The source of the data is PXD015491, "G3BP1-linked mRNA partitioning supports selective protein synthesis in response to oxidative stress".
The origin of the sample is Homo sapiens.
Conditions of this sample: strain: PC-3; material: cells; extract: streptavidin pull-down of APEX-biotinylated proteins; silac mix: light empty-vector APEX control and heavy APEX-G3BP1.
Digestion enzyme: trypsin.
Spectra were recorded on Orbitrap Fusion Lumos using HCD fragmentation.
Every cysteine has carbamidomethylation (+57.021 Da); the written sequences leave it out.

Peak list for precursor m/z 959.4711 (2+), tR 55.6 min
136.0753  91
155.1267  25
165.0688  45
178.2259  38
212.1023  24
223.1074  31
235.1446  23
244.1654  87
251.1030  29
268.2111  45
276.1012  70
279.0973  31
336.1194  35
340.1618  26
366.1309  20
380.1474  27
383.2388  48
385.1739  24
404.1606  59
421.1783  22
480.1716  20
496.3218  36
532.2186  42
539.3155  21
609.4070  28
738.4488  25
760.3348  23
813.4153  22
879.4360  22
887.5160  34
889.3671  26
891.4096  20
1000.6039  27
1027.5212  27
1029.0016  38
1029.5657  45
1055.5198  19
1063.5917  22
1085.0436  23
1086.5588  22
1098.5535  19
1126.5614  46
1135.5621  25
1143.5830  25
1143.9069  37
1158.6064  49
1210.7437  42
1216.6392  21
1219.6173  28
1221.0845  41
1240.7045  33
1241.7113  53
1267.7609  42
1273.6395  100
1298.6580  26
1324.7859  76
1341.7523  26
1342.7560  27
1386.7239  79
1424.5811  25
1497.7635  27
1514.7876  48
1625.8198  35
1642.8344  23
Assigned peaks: 155.1267 [y1]; 268.2111 [y2]; 383.2388 [y3]; 496.3218 [y4]; 609.4070 [y5]; 738.4488 [y6]; 1029.5657 [y8]; 1158.6064 [y9]; 1273.6395 [y10]; 1386.7239 [y11]; 1514.7876 [y12]; 1642.8344 [y13]; 276.1012 [b2]; 404.1606 [b3]; 532.2186 [b4]; 760.3348 [b6]; 889.3671 [b7]; 1497.7635 [y12-NH3]; 1625.8198 [y13-NH3]; 813.4153 [y13-NH3^2]; 212.1023 [b2-CH4SO]; 340.1618 [b3-CH4SO]; 136.0753 [imm(Y)]
Leading candidate: M[+15.9949]QQQLDEYQELLDIK[+8.0142] (prob. 99%)
Molecular formula: C76[13C]6H132N18[15N]2O30S
Calculated monoisotopic mass: 1916.9281 Da
Mass error: -0.2 ppm
Intensity explained: 43%
Cleavages seen: 12 of 14
From protein: Prelamin-A/C (LMNA, P02545)